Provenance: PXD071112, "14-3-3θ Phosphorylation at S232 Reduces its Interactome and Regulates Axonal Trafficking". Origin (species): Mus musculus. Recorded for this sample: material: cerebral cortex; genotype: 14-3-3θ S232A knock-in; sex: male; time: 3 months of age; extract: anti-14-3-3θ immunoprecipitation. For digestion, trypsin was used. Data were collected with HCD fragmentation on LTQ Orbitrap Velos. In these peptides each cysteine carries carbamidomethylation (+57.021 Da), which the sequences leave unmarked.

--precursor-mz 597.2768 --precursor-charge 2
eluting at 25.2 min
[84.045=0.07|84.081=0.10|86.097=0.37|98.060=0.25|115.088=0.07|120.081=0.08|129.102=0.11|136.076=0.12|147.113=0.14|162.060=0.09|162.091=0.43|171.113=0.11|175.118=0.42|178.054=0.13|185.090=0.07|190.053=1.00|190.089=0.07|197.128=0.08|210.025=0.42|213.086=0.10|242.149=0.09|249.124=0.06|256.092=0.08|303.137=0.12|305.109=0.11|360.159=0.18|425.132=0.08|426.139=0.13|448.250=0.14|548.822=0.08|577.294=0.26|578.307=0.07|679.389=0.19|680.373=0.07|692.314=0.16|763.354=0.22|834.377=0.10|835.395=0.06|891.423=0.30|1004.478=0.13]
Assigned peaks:
175.12: y1 +R
448.25: y4 +SSV
577.29: y5 +E
692.31: y6 +D
763.35: y7 +A
891.42: y9 +GA
190.05: b1 +[Acetyl]-M[Oxidation]
303.14: b2 +L
360.16: b3 +G
162.06: a1
171.11: int. LG
242.15: int. LGA
84.05: immonium E-H2O
86.10: immonium L/I
Proposed peptide: [Acetyl]-M[Oxidation]LGAADESSVR
Probability: 0.99
PTMs: acetylation on the N-terminus and oxidation on M1 | Elemental formula: C47H80N14O20S | Theoretical neutral mass: 1192.5394 Da | Error: -0.3 ppm | Explained intensity: 52% | Bonds covered: 8 of 10 | Taxon: Mus musculus | Precursor neutral mass: 1192.539 Da | Order not fixed by the main ion series: S8-V10